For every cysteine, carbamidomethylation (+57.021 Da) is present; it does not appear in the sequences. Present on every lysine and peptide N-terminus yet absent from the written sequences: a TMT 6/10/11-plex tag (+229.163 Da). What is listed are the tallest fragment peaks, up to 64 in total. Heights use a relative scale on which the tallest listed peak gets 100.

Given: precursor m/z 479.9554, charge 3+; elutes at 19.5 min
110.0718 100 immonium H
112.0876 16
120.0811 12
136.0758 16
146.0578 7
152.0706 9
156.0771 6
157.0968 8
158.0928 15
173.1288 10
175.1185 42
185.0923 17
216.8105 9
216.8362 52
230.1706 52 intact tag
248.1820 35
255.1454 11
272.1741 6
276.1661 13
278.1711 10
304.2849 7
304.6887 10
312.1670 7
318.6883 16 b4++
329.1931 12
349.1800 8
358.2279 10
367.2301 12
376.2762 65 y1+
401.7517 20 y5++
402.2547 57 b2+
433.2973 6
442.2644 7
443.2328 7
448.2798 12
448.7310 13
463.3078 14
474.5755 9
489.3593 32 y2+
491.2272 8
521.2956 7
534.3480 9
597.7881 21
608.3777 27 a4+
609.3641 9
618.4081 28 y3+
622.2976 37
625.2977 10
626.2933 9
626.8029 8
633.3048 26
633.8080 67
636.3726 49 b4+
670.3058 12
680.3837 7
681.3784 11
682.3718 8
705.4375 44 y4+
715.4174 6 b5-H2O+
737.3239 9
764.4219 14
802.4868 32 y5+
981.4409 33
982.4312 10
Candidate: ATPHPSELK
Posterior probability: 0.99
Mods: only the fixed ones; Molecular formula: C59[13C]8H110N14[15N]2O18; Error: +3.5 ppm; Intensity explained: 42%; Bond coverage: 6 of 8

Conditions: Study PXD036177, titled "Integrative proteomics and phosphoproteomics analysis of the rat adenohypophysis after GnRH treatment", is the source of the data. Sample species: Rattus norvegicus. Sample conditions: material: adenohypophysis; multiplexed conditions: negative control and GnRH (gonadorelin) treated. The digesting enzyme was trypsin. Recorded with HCD fragmentation (instrument: Q Exactive HF).